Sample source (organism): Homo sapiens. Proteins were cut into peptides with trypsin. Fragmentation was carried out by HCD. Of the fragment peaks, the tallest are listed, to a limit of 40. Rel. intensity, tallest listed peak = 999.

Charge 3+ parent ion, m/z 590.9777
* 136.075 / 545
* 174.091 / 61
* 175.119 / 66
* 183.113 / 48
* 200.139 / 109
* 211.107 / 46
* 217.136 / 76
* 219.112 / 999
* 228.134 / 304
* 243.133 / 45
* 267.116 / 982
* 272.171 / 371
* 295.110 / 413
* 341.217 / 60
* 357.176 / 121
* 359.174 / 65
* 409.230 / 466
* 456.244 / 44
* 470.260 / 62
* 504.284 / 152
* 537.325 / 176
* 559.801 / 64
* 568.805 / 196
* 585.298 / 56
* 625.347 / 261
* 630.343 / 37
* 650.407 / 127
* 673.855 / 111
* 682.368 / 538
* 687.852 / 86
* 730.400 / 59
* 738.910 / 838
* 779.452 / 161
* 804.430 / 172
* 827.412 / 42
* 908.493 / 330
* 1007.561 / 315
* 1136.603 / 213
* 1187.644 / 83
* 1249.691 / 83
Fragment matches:
mz,ion
175.119,y1
272.171,y2
409.230,y3
537.325,y4
650.407,y5
779.452,y6
908.493,y7
1007.561,y8
504.284,y8²⁺
1136.603,y9
568.805,y9²⁺
1249.691,y10
625.347,y10²⁺
682.368,y11²⁺
738.910,y12²⁺
804.430,y13²⁺
295.110,b2
559.801,y9-H2O²⁺
673.855,y11-NH3²⁺
730.400,y12-NH3²⁺
267.116,a2
585.298,precursor-NH3³⁺
200.139,internal IN-CO
228.134,internal IN
243.133,internal LE
341.217,internal INL
357.176,internal NLE
359.174,internal MIN
456.244,internal NLEV
470.260,internal INLE
136.075,Imm-Y
Proposed sequence: YMINLEVEELKHPR
Confidence: 0.99
Other candidates: none in contention
PTMs: none | Formula: C79H127N21O23S | Monoisotopic mass: 1769.9134 Da | Mass error: -1.2 ppm | Bond coverage: 13 of 13 | Protein match: Testis-specific Y-encoded-like protein 4 (TSPYL4, Q9UJ04) | Position in protein: 278-291 | Taxon: Homo sapiens | Residues the ladder does not order: none